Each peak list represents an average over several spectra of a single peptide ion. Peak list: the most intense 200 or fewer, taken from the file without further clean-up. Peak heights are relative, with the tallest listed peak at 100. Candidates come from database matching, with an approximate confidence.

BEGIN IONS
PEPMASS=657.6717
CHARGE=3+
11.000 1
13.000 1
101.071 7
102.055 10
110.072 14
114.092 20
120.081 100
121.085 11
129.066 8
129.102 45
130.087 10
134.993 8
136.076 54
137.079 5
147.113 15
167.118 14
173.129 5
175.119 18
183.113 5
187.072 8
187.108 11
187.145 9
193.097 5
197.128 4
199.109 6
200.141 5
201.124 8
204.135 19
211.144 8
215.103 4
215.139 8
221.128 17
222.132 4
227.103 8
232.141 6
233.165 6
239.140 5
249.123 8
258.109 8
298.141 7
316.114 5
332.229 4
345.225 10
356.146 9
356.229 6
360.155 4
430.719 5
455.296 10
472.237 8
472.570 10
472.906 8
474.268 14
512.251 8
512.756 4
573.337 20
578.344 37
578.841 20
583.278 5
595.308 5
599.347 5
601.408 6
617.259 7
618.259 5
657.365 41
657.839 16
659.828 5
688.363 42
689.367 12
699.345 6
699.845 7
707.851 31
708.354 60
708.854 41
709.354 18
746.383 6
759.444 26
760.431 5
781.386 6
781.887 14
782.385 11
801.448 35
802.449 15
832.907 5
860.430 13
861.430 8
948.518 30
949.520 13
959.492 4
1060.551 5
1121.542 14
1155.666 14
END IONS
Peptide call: KQVVSGM(ox)NYFLDVELGR 0.99
Calculated monoisotopic mass: 1969.9931 Da; Matched intensity: 38%; Cleavages seen: 13 of 16; Order not fixed by the main ion series: K1-V3, S5-G6
Annotation: y1 at 175.12 | y2 at 232.14 | y3 at 345.23 | y4 at 474.27 | y5 at 573.34 | y6 at 688.36 | y7 at 801.45 | y8 at 948.52 | b3 at 356.23 | b4 at 455.30 | b6 at 599.35 | b7 at 746.38 | b8 at 860.43 | b8^2 at 430.72 | b9^2 at 512.25 | b12^2 at 699.85 | b2-H2O^2 at 120.08 | b9-CH4SO at 959.49 | imm(Q) at 101.07 | imm(E) at 102.06 | imm(Y) at 136.08 | imm(Y) 13C at 137.08 | b9^2 13C at 512.76 | y6 13C at 689.37 | y7 13C at 802.45 | b8 13C at 861.43 | y8 13C at 949.52

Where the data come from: Organism(s): Escherichia coli. Fragmentation method: HCD.